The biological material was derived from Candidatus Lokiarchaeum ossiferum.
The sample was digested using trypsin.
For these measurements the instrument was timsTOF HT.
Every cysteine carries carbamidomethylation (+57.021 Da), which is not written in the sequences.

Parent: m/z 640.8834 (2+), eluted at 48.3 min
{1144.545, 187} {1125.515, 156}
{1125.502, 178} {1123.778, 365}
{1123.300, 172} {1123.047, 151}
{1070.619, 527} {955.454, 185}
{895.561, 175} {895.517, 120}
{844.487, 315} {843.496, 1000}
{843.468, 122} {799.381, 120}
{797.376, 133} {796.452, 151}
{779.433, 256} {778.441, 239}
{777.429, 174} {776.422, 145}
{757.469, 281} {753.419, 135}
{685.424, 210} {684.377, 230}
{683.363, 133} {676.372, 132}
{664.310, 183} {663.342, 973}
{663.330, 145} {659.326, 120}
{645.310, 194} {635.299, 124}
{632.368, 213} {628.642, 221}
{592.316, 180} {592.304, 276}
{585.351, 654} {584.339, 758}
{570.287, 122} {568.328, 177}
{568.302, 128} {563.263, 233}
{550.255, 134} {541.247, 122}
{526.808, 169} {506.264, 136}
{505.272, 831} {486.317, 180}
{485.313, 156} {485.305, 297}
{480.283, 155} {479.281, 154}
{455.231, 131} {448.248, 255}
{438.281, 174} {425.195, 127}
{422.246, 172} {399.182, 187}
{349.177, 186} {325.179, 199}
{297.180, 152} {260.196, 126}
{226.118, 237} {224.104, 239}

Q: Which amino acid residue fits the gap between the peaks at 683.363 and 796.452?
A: The residue mass of leucine or isoleucine (L/I) is 113.084, which matches the gap of 113.089.

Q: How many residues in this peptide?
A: It has 12 residues.

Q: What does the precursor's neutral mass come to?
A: 1279.752 Da, where the mass equals 2 times (m/z − 1.00728).

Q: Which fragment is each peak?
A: 260.196 y2, 485.305 y4, 685.424 y6, 843.496 y8, 422.246 y8^2, 1070.619 y10, 584.339 y11^2, 683.363 b7, 796.452 b8, 526.808 y10-H2O^2, 778.441 b8-H2O, 779.433 b8-NH3, 632.368 precursor-NH3^2, 570.287 int(PNISAS)

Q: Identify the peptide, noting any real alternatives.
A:
  LPNISASIPQIK (99%)

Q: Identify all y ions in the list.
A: y2, y4, y6, y8, y10 and y11.

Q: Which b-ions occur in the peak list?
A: b7 and b8.

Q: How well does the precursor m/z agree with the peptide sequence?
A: Against the calculated m/z of 640.8823, the error is +1.8 ppm.